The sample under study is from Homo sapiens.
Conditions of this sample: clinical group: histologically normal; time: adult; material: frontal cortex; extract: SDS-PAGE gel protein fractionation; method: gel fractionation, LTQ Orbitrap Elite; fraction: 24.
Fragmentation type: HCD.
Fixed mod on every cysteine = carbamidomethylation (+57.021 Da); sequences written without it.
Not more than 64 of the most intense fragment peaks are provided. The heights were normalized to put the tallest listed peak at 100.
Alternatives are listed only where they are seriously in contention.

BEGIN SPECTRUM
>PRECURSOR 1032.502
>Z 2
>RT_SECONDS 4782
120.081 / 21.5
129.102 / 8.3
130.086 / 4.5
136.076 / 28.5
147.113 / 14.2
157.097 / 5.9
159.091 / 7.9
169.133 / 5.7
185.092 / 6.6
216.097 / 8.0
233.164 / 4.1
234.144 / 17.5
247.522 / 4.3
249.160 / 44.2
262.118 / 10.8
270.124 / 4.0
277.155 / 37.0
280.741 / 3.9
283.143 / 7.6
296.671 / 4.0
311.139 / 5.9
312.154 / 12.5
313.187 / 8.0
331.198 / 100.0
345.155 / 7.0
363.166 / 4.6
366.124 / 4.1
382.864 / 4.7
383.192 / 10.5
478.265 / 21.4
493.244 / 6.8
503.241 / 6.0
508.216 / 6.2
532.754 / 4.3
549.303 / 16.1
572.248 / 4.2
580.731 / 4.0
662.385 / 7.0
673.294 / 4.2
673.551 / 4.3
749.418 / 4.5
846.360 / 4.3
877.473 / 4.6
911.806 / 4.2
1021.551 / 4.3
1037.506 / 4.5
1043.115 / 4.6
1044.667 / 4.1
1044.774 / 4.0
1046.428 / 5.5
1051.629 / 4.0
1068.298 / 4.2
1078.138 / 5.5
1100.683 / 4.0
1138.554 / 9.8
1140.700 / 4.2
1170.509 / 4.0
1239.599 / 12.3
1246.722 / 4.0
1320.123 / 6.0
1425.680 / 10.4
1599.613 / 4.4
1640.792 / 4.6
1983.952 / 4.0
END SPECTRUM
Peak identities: y1+ = 147.113, y2+ = 234.144, y3+ = 331.198, y4+ = 478.265, y5+ = 549.303, y6+ = 662.385, y7+ = 749.418, y8+ = 877.473, y9+ = 1037.506, y10+ = 1138.554, y11+ = 1239.599, y12+ = 1425.680, b2+ = 277.155, y1-H2O+ = 129.102, y1-NH3+ = 130.086, y3-H2O+ = 313.187, a2+ = 249.160, PS-CO internal = 157.097, PS internal = 185.092, NT internal = 216.097, FN internal = 262.118, YF-CO internal = 283.143, YF internal = 311.139, FNT-H2O internal = 345.155, FNT internal = 363.166, F immonium = 120.081, Y immonium = 136.076, W immonium = 159.091
Sequence: IYFNTWTTCQSIAFPSK
Posterior probability: 99%
Also possible: none
Mods: only the fixed ones; Calculated monoisotopic mass: 2062.9822 Da; Explained intensity: 71%; Backbone bonds with an ion: 13 of 16; Neutral mass: 2062.989 Da